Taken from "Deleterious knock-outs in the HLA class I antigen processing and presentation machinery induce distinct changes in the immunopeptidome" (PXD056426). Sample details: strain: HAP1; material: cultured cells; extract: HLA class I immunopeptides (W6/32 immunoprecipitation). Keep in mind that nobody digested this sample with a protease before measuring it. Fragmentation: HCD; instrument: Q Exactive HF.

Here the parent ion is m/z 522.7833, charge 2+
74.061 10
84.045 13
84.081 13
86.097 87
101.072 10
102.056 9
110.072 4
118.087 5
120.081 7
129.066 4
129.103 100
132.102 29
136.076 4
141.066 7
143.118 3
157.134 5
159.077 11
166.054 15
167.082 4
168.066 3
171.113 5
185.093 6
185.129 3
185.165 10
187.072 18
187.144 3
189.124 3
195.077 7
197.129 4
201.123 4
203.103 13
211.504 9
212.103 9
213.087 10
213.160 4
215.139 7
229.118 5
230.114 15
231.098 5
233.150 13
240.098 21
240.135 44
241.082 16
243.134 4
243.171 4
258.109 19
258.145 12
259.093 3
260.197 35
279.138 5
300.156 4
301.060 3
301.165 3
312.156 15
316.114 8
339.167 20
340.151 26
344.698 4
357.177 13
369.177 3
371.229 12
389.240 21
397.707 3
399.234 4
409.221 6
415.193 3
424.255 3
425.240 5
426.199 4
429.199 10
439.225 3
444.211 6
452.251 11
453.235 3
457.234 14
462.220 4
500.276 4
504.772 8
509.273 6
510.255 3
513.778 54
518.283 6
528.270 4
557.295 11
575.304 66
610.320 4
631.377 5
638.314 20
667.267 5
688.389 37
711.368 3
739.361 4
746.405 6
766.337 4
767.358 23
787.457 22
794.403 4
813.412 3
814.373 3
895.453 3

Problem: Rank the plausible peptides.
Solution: QEVLGEEKL
Posterior probability: 0.99

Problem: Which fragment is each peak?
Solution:
132.10 y1
260.20 y2
389.24 y3
518.28 y4
575.30 y5
688.39 y6
344.70 y6++
787.46 y7
258.11 b2
357.18 b3
457.23 b8++
243.17 y2-NH3
371.23 y3-H2O
500.28 y4-H2O
557.30 y5-H2O
240.10 b2-H2O
241.08 b2-NH3
339.17 b3-H2O
340.15 b3-NH3
452.25 b4-H2O
453.24 b4-NH3
509.27 b5-H2O
510.26 b5-NH3
638.31 b6-H2O
767.36 b7-H2O
895.45 b8-H2O
101.07 a1
230.11 a2
513.78 precursor-H2O++
143.12 int. LG-CO
171.11 int. LG
185.17 int. VL-CO
201.12 int. EV-CO
213.16 int. VL
229.12 int. EV
231.10 int. EE-CO
240.14 int. EK-H2O
258.15 int. EK
259.09 int. EE
316.11 int. GEE
429.20 int. LGEE
444.21 int. GEEK
84.05 imm. E-H2O
84.08 imm. K-NH3
86.10 imm. L/I
102.06 imm. E
Likely co-fragmented peptide: GEIDGNKVTL, 2+, precursor 523.28. Ions: b2 187.07, y2 233.15, b3 300.16, y6 631.38, y7 746.41, b8 813.41